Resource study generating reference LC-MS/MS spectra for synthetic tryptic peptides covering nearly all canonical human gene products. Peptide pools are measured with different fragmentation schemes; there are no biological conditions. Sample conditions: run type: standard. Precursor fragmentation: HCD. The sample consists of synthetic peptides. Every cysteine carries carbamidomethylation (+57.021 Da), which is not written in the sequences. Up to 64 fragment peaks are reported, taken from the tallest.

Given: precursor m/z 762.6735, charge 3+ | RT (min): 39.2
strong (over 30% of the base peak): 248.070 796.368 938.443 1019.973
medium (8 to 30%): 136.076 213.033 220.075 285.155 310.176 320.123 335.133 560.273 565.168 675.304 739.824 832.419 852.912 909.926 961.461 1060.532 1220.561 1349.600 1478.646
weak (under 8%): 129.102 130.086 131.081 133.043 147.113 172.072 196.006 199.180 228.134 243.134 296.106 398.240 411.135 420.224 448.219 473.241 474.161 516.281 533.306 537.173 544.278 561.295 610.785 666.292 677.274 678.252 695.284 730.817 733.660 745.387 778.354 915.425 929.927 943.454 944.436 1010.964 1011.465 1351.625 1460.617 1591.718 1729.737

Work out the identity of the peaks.
147.113 -> y1+, 310.176 -> y2+, 473.241 -> y3+, 560.273 -> y4+, 745.387 -> y6+, 832.419 -> y7+, 961.461 -> y8+, 1060.532 -> y9+, 1220.561 -> y10+, 610.785 -> y10++, 1349.600 -> y11+, 675.304 -> y11++, 1478.646 -> y12+, 739.824 -> y12++, 1591.718 -> y13+, 796.368 -> y13++, 852.912 -> y14++, 909.926 -> y15++, 938.443 -> y16++, 1019.973 -> y17++, 733.660 -> y18+++, 248.070 -> b2+, 411.135 -> b3+, 695.284 -> b6+, 129.102 -> y1-H2O+, 130.086 -> y1-NH3+, 943.454 -> y8-H2O+, 944.436 -> y8-NH3+, 730.817 -> y12-H2O++, 929.927 -> y16-NH3++, 1010.964 -> y17-H2O++, 1011.465 -> y17-NH3++, 565.168 -> b5-NH3+, 677.274 -> b6-H2O+, 678.252 -> b6-NH3+, 220.075 -> a2+, 172.072 -> internal GN, 228.134 -> internal NL, 243.134 -> internal IE, 285.155 -> internal GNL, 335.133 -> internal YGN, 398.240 -> internal GNLI, 448.219 -> internal YGNL, 133.043 -> C(cam) immonium, 136.076 -> Y immonium

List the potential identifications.
SCYGNLIEECVESGKSYYK
Assignment confidence: 0.99